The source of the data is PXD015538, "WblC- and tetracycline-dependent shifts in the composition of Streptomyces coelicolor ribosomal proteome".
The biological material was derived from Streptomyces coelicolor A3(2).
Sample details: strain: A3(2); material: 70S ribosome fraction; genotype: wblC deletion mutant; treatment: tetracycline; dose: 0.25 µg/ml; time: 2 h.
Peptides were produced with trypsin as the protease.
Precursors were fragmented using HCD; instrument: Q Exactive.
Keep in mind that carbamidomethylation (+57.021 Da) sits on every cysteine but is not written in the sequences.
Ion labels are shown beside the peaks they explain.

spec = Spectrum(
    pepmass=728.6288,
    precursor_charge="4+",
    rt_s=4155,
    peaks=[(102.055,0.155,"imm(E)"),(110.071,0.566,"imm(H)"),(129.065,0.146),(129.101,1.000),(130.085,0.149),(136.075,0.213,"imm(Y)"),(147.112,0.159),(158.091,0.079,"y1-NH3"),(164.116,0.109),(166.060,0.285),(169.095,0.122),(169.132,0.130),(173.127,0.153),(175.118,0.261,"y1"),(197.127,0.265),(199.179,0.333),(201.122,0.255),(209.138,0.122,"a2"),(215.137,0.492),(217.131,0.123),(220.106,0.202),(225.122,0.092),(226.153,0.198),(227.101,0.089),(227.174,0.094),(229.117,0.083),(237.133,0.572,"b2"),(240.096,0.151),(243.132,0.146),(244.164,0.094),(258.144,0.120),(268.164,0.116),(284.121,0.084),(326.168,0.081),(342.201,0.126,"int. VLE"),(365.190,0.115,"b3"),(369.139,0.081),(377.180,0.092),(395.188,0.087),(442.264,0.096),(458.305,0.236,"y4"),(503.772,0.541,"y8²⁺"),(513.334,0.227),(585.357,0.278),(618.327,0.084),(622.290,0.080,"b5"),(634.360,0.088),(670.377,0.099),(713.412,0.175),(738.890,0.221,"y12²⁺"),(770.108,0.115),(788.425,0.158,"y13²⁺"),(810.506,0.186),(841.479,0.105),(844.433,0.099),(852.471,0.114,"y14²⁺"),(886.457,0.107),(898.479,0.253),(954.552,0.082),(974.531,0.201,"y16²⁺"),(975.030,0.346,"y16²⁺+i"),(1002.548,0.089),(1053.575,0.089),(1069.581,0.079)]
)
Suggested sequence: VHQQEVNEPFKVLELDNRYDVIAR [0.90]
Mods: none; Mass error: -4.4 ppm; Explained intensity: 35%; Protein match: Small ribosomal subunit protein uS9 (rpsI, Q53875); Protein's organism: Streptomyces coelicolor; Neutral mass: 2910.486 Da; Order not fixed by the main ion series: V1-H2, Q4-E5, V6-E8, P9-F10, L13-D16, N17-D20, V21-A23
Further peaks fit a co-eluting peptide: KKPEGIYSVIDLQAEPAVVK (3+), giving y1 147.112, y5 513.334, y7 713.412, y9 954.552, y10 1069.581